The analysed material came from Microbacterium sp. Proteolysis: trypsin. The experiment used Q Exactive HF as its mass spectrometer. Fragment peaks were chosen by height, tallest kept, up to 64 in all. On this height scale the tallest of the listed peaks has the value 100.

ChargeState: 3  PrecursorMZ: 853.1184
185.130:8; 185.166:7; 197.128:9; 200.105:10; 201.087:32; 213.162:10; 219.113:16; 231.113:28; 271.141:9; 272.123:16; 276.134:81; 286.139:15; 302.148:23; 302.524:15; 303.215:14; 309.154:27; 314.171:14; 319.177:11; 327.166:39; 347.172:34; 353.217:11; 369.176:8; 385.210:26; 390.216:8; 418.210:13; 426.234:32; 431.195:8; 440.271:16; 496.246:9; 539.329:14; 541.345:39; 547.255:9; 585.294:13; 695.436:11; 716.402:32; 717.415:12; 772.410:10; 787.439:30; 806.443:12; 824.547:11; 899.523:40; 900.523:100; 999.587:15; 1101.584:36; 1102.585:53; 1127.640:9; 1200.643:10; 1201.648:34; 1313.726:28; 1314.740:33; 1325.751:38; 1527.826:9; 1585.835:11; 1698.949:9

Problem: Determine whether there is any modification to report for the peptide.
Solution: No modification to report.

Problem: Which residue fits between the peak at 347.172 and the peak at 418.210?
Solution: Peak-to-peak difference 71.038; matches alanine (A), residue mass 71.037.

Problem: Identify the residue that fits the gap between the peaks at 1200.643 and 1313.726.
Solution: The distance between the peaks is 113.083, which fits the residue mass of leucine or isoleucine (L/I), 113.084.

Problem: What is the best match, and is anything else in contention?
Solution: GAFAAELAELGDVLVSDGFGVVHRK
Confidence: secure
Next best: none found

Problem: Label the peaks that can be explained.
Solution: 303.215: y2; 440.271: y3; 695.436: y6; 899.523: y8; 1101.584: y10; 1200.643: y11; 1313.726: y12; 1527.826: y14; 276.134: b3; 347.172: b4; 418.210: b5; 547.255: b6; 319.177: a4; 390.216: a5; 272.123: int(AAE); 286.139: int(LGD); 314.171: int(AEL); 385.210: int(AAEL); 1314.740: y12+i